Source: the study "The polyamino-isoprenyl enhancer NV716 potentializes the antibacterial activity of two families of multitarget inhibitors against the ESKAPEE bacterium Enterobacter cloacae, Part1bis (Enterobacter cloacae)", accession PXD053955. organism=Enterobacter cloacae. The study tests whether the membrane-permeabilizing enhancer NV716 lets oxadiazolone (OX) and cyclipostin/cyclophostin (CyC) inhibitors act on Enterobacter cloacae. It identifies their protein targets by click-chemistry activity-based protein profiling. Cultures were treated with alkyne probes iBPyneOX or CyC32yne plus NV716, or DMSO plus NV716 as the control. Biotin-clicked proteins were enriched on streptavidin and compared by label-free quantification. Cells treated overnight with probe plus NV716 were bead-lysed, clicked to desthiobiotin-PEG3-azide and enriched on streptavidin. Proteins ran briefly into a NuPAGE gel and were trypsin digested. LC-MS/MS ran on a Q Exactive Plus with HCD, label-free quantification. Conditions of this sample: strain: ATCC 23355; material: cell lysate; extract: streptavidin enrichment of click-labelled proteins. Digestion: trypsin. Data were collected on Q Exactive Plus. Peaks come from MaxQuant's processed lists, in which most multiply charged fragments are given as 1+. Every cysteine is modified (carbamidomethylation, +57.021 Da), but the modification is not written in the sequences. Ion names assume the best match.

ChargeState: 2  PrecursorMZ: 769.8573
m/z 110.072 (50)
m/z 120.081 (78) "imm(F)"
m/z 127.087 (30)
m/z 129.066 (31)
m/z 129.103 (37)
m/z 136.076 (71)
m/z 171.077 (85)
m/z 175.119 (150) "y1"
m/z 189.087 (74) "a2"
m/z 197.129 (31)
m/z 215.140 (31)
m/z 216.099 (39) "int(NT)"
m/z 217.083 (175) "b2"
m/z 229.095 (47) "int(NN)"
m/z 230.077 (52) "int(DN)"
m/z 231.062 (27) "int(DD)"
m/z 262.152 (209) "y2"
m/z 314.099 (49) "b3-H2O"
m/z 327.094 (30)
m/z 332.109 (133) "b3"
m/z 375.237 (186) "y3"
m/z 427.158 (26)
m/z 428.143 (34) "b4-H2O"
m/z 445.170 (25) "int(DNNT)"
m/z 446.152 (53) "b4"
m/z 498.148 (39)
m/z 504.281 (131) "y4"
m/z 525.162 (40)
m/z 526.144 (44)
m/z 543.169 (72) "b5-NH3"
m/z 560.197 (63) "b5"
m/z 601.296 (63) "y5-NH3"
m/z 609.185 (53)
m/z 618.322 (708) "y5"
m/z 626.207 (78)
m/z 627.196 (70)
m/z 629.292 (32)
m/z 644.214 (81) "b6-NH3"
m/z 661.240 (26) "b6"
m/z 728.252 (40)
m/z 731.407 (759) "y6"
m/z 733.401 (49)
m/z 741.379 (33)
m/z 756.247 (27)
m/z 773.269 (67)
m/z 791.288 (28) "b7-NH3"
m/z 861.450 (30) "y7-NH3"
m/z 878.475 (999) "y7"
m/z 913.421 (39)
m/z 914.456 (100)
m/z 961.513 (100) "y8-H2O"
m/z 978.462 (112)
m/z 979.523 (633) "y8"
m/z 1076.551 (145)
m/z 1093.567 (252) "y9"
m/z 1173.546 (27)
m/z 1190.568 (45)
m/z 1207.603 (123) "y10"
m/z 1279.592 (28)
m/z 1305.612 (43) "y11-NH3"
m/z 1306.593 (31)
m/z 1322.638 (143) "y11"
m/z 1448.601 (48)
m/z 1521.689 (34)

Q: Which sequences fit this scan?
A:
  TDDNNTFINELSR (confidence 99%)

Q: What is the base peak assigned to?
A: The peak at m/z 878.475 is y7: the last 7 residues (FINELSR), charge 1+.

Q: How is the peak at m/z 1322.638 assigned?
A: mz=1322.638; ion=y11; description=the last 11 residues (DNNTFINELSR), charge 1+

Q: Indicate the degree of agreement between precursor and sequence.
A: Using the theoretical m/z of 769.8577, one obtains an error of -0.5 ppm.

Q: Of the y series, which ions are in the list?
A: y1, y2, y3, y4, y5, y6, y7, y8, y9, y10 and y11.